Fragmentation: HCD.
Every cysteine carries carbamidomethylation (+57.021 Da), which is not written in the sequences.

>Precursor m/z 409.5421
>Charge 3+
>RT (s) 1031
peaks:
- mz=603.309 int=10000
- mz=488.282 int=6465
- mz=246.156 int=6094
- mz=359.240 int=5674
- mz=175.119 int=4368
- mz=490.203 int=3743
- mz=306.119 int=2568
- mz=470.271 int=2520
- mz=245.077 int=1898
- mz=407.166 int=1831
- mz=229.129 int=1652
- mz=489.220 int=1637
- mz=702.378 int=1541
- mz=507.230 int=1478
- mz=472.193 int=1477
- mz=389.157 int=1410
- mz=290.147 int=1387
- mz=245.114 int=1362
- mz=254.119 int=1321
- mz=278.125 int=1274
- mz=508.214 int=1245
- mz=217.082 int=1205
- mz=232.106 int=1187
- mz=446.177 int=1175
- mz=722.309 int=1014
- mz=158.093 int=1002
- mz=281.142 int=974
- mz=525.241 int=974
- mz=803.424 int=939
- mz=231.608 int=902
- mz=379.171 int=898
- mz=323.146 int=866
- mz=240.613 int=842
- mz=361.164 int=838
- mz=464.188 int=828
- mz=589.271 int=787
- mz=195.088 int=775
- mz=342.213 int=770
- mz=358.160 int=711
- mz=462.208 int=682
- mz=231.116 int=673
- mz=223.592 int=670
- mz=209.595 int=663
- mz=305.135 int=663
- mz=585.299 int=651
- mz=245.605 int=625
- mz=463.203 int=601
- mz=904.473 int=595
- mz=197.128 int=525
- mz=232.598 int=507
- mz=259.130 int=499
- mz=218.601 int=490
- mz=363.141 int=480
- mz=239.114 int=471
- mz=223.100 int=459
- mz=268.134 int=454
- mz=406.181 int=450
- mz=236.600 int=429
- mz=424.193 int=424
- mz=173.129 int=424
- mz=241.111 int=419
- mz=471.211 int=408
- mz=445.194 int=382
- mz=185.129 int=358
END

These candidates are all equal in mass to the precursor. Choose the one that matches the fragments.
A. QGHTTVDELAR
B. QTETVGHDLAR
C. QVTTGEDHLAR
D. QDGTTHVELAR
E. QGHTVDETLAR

A.

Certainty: near certain
Interpreted peaks:
- 175.119: y1+
- 246.156: y2+
- 359.240: y3+
- 488.282: y4+
- 603.309: y5+
- 702.378: y6+
- 803.424: y7+
- 904.473: y8+
- 323.146: b3+
- 424.193: b4+
- 525.241: b5+
- 229.129: y2-NH3+
- 342.213: y3-NH3+
- 470.271: y4-H2O+
- 585.299: y5-H2O+
- 305.135: b3-H2O+
- 306.119: b3-NH3+
- 406.181: b4-H2O+
- 407.166: b4-NH3+
- 507.230: b5-H2O+
- 508.214: b5-NH3+
- 254.119: b5-H2O++
- 722.309: b7-NH3+
- 361.164: b7-H2O++
- 158.093: a2+
- 185.129: internal LA
- 195.088: internal GH
- 217.082: internal DE-CO
- 239.114: internal HT
- 245.077: internal DE
- 358.160: internal DEL
- 445.194: internal TVDE